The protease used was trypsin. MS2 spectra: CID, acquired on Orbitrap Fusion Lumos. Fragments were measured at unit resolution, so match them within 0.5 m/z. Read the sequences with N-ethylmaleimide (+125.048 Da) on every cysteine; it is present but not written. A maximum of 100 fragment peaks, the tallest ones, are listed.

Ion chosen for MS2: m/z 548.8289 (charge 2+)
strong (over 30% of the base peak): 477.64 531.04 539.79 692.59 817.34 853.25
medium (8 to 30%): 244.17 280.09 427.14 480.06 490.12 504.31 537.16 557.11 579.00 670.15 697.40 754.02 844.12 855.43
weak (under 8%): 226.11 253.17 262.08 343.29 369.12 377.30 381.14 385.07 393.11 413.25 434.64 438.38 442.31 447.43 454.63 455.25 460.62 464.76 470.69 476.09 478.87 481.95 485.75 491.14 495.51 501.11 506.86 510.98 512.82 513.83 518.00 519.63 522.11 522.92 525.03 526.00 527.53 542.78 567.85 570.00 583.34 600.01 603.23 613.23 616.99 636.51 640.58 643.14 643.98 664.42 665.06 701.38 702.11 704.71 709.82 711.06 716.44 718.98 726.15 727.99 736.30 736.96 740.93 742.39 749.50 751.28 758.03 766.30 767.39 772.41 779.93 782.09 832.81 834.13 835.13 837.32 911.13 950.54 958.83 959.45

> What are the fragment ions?
* 244.17 = y2
* 280.09 = b3
* 427.14 = b4
* 477.64 = y8^2+
* 504.31 = y9-H2O^2+
* 522.11 = b5-H2O
* 522.92 = b5-H2O 13C
* 539.79 = prec-H2O^2+
* 557.11 = y5
* 670.15 = y6
* 736.30 = b7-H2O
* 754.02 = b7
* 817.34 = y7
* 853.25 = b8

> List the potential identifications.
1. AAHFITLVPK (0.99)

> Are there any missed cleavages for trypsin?
No.

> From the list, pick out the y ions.
y2, y5, y6, y7 and y8.

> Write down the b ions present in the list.
b3, b4, b7 and b8.